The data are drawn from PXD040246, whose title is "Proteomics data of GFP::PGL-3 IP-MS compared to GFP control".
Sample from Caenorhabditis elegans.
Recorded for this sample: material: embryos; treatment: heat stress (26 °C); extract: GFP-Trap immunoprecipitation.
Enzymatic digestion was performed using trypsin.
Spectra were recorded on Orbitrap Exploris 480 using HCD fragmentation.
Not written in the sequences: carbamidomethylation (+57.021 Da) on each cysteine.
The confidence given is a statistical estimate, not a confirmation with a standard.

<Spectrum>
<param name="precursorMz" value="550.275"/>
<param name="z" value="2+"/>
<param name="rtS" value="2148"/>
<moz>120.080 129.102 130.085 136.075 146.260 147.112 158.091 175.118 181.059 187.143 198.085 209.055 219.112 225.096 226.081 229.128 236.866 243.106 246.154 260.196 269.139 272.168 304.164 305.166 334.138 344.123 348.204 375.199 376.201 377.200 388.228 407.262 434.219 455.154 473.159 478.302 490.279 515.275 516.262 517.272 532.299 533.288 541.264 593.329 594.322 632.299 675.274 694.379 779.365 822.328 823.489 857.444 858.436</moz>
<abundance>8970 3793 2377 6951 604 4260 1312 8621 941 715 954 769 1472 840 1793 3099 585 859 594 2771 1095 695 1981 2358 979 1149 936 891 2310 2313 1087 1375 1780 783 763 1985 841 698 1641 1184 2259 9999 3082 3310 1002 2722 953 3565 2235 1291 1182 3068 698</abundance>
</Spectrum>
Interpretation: QNYTDAFLK
Assignment confidence: 0.99
PTMs: none; Molecular formula: C50H74N12O16; Theoretical neutral mass: 1098.5346 Da; Intensity explained: 47%; Organism: Caenorhabditis elegans; Precursor neutral mass: 1098.535 Da
Fragment ions: 147.112: y1, 260.196: y2, 407.262: y3, 478.302: y4, 593.329: y5, 694.379: y6, 857.444: y7, 243.106: b2, 129.102: y1-H2O, 130.085: y1-NH3, 225.096: b2-H2O, 226.081: b2-NH3, 675.274: b6-H2O, 822.328: b7-H2O, 541.264: precursor-H2O++, 219.112: AF internal, 334.138: DAF internal, 120.080: immonium F, 136.075: immonium Y